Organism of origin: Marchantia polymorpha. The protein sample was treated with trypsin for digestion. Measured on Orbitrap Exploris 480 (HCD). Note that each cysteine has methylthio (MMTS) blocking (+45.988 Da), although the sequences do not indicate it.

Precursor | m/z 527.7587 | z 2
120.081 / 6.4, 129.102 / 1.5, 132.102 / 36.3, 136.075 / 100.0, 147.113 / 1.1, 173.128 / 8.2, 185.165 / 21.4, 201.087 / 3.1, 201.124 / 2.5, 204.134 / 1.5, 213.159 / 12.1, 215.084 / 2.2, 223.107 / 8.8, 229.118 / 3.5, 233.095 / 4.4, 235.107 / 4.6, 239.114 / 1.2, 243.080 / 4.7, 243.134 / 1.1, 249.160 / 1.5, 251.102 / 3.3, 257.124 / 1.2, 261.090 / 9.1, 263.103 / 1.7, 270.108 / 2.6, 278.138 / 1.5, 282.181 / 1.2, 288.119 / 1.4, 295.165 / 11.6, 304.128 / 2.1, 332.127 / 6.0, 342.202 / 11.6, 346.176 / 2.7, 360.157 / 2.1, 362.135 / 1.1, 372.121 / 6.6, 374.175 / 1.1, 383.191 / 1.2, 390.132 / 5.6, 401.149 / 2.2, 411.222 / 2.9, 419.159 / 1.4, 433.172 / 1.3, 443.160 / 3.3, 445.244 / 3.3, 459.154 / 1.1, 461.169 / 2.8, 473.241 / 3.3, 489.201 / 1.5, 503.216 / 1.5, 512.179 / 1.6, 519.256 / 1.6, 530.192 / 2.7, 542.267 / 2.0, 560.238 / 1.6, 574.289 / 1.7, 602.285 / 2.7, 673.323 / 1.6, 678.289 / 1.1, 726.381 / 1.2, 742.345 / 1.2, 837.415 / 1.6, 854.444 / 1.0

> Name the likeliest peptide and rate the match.
LVEMEASYL 99%

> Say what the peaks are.
y1 132.10; Y immonium 136.08; a2 185.17; int(EA) 201.09; int(VE-CO) 201.12; b2 213.16; int(SY-CO) 223.11; int(VE) 229.12; int(EM-CO) 233.10; int(EM-H2O) 243.08; int(SY) 251.10; int(EM) 261.09; int(EAS-H2O) 270.11; int(EAS) 288.12; y2 295.17; int(MEA) 332.13; b3 342.20; int(VEM) 360.16; int(EME-H2O) 372.12; int(EME) 390.13; int(MEAS) 419.16; a4 445.24; int(EMEA) 461.17; b4 473.24; int(VEME) 489.20; a5 574.29; b5 602.29; b6 673.32; b7-H2O 742.35

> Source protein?
Dynamin-type G domain-containing protein (AXG93_3426s1280, A0A176VES3), residues 478 to 486; it is shared, with other genes numbering 1.